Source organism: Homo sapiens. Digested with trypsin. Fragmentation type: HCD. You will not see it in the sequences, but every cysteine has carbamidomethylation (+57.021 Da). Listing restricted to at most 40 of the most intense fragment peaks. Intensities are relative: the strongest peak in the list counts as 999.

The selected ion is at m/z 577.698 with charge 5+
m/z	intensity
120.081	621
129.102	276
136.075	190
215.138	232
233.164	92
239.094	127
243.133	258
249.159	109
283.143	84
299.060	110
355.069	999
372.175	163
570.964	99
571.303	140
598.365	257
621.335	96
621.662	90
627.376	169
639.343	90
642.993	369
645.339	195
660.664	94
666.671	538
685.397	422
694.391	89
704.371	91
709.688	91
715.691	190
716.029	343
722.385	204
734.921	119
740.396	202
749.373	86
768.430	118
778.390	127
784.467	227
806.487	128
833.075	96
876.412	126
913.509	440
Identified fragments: y6 (806.487), y14^3 (570.964), y16^3 (642.993), y17^3 (666.671), y18^3 (715.691), y19^3 (749.373), y20^3 (778.390), b5 (639.343), b6 (740.396), y1-H2O (129.102), b5-H2O (621.335), b6-H2O (722.385), imm(F) (120.081), imm(Y) (136.075), y14^3 M+1 (571.303), y18^3 M+1 (716.029)
Peptide call: KLFYSTFATDDRKEGM(+15.99)TAFVEKRK
Confidence: 90%
Alternatives: none
Modified residues: oxidation on M16
Molecular formula: C129H202N34O39S
Bonds covered: 7 of 23
From protein: Enoyl-CoA hydratase, mitochondrial (ECHS1, P30084)
Residues: 261-284
Organism: Homo sapiens
Residues whose order the peaks leave open: K1-Y4, T9-D10, D11-A18, F19-K24